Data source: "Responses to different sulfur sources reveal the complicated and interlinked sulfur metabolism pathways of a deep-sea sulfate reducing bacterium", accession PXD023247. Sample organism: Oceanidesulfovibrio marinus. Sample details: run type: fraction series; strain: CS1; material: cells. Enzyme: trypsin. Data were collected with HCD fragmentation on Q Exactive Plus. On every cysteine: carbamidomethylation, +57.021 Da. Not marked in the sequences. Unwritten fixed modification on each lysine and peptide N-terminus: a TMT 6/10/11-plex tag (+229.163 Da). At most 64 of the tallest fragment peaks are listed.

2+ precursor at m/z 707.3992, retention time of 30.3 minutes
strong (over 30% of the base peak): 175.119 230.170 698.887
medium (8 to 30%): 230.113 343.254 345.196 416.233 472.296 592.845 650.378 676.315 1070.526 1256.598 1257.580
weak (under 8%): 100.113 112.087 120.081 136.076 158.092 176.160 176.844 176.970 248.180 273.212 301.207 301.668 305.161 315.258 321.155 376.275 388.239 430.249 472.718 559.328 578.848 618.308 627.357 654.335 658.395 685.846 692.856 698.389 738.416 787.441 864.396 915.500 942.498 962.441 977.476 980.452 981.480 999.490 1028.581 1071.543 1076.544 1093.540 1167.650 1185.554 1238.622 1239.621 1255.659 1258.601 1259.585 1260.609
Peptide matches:
#1 LESVEQIRPN [99%]
Modified residues: only the fixed ones
Intensity explained: 49%
Bond coverage: 8 of 9
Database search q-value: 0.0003
Source protein: Tol-pal system protein YbgF (ygbF, A0A6P1ZIG2)
Protein positions: 41-50
Neutral mass: 1412.784 Da
Fragment ions: y(2) 230.113 | y(5) 627.357 | y(8) 942.498 | y(9) 1071.543 | b(1) 343.254 | b(2) 472.296 | b(3) 559.328 | b(4) 658.395 | b(5) 787.441 | b(6) 915.500 | b(7) 1028.581 | b(8)^2 592.845 | b(8)-NH3 1167.650 | a(1) 315.258 | p-H2O^2 698.389 | p-NH3^2 698.887 | R-NH3 immonium 112.087 | whole tag 230.170